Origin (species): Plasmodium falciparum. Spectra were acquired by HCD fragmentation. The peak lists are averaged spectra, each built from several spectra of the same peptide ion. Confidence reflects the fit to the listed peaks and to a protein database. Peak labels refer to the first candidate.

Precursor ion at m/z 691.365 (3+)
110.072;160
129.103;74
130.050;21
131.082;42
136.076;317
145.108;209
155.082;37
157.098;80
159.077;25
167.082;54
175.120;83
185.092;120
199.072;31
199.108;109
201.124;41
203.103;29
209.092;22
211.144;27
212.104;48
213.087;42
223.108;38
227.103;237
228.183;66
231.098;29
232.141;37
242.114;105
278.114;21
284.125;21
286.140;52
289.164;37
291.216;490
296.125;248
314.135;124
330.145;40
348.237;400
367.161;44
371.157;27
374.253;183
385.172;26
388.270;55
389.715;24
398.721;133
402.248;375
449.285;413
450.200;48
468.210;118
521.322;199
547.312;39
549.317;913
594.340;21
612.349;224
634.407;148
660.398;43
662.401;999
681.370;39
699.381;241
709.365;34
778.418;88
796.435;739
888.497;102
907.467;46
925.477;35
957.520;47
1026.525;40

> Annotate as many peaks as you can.
291.216  y1 +K(itraq4)
348.237  y2 +G
449.285  y3 +T
612.349  y4 +Y
699.381  y5 +S
796.435  y6 +P
398.721  y6 2+
925.477  y7 +E
1026.525  y8 +T
232.141  b1 +(itraq4)-S
289.164  b2 +G
402.248  b3 +L
549.317  b4 +F
662.401  b5 +L
888.497  b7 +PE
594.340  y4-H2O
681.370  y5-H2O
778.418  y6-H2O
389.715  y6-H2O 2+
907.467  y7-H2O
957.520  b8-H2O
374.253  a3
521.322  a4
634.407  a5
131.082  internal SA-CO
157.098  internal PS-CO
159.077  internal SA
167.082  internal PS-H2O
185.092  internal PS
199.108  internal PE-CO
203.103  internal TE-CO
209.092  internal PE-H2O
211.144  internal LP
213.087  internal TE-H2O
227.103  internal PE
231.098  internal TE
296.125  internal PES-H2O
314.135  internal PES
385.172  internal PESA
136.076  immonium Y
145.108  whole tag

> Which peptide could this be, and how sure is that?
(itraq4)-SGLFLPESATEPSYTGK(itraq4)
Posterior probability: 0.99

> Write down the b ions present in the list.
b1, b2, b3, b4, b5 and b7.

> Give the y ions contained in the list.
y1, y2, y3, y4, y5, y6, y7 and y8.